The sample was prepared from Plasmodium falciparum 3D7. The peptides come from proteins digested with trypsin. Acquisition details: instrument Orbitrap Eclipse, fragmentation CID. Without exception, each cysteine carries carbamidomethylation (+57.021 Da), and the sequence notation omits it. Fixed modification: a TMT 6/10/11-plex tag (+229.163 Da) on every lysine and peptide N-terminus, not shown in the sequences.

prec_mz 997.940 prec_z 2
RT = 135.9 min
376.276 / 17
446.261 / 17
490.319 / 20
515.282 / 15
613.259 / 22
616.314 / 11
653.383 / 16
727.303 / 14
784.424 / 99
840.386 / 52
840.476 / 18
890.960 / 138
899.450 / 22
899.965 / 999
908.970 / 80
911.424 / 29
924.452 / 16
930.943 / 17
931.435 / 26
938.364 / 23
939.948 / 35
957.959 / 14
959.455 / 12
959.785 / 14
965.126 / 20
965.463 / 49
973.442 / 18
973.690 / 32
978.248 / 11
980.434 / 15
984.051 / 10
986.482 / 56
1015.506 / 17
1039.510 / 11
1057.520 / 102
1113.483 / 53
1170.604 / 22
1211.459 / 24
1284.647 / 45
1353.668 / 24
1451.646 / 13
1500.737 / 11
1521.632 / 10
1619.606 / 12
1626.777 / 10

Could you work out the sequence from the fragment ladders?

The 2+ precursor at m/z 997.940 corresponds to a neutral mass of 1993.865 Da.

y series, C-terminal end first, starting from the mass of water plus a proton (19.018):
y1 376.276: +357.258 = K(+229.16)
y2 490.319: +114.043 = N
y3 653.383: +163.064 = Y
y4 784.424: +131.041 = M
y5 899.450: +115.026 = D
y6 986.482: +87.032 = S
y7 1057.520: +71.038 = A
y8 1170.604: +113.084 = L/I
y9 1284.647: +114.043 = N
y10 1451.646: +166.999 = S(+79.97)
How far from the last y ion to MH+? 543.23 = a gap that this step does not resolve

b series | from N-terminus | start H+ (1.007):
b 938.364: +937.357 = a gap that this step does not resolve
b 1211.459: +273.095 = tentatively C(+57.02) + L/I, or S + W, order unknown
b 1619.606: +408.147 = a gap that this step does not resolve
The whole peptide (MH+ - H2O) lies 357.26 above the last b ion, matching K(+229.16)

What the steps support is <543.23>S[Phospho]NLASDMYNK; they leave the rest open. Mass does not tell L from I, so L stands for either.

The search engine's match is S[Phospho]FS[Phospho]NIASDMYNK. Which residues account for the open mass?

[TMT6plex]-S[Phospho]F weighs 543.230, for the gap of 543.23.
The peptide's calculated mass is 1993.866 Da.

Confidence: high
Fragment annotation:
y7: 1057.520
y4: 784.424
y6: 986.482
b8-H3PO4: 1113.483
b5-H3PO4: 840.386
y9: 1284.647
b6-H3PO4: 911.424
b8: 1211.459
y10-H3PO4: 1353.668
b5: 938.364
y5: 899.450
y8: 1170.604
b3-H3PO4: 613.259
y2: 490.319
y1: 376.276
b2-H3PO4: 446.261
y3: 653.383
b4-H3PO4: 727.303
y10: 1451.646
b11: 1619.606
y11-H3PO4: 1500.737
y7-H2O: 1039.510
b11-H3PO4: 1521.632